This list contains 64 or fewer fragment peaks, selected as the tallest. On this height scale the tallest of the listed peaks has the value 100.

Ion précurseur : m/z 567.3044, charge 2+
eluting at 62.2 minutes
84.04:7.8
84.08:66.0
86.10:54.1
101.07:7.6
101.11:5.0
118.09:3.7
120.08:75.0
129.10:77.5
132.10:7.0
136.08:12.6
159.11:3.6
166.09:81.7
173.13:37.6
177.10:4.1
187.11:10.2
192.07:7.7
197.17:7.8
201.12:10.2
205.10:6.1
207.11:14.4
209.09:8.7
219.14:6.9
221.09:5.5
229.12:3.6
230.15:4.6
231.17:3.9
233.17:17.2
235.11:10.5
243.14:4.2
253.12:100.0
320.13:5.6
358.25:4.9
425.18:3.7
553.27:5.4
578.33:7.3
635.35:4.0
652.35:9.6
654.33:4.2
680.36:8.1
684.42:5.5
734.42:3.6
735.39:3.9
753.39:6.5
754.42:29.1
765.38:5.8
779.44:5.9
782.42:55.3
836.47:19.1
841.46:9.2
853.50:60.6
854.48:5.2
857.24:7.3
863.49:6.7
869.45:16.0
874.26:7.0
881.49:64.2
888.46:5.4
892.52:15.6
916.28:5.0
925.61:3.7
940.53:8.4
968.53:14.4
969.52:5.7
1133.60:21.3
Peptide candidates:
- KTKGYGFVSF (prob. 0.99)
Modified residues: none; Theoretical neutral mass: 1132.5917 Da; Error: +2.2 ppm; Matched intensity: 57%; Backbone bonds with an ion: 7 of 9; From protein: RNA-binding protein 42 (RBM42, Q9BTD8); Position in protein: 420-429; Taxon: Homo sapiens; Observed mass: 1132.594 Da; Order not fixed by the main ion series: K1-T2, G4-Y5
Ion assignments: 84.08 is imm. K-NH3, 101.11 is a1, 120.08 is imm. F, 136.08 is imm. Y, 159.11 is internal-VS-CO, 166.09 is y1, 177.10 is internal-GF-CO, 187.11 is internal-VS, 205.10 is internal-GF, 221.09 is internal-GY, 230.15 is b2, 235.11 is y2-H2O, 253.12 is y2, 358.25 is b3, 425.18 is internal-GYGF, 578.33 is b5, 635.35 is b6, 782.42 is b7, 853.50 is a8, 881.49 is b8, 940.53 is a9, 968.53 is b9, 1133.60 is parent

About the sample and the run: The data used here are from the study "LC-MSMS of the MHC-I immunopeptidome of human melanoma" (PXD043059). Organism: Homo sapiens. Recorded for this sample: extract: MHC class I immunoprecipitated peptides. Undigested sample; no protease applied. Instrument used: orbitrap.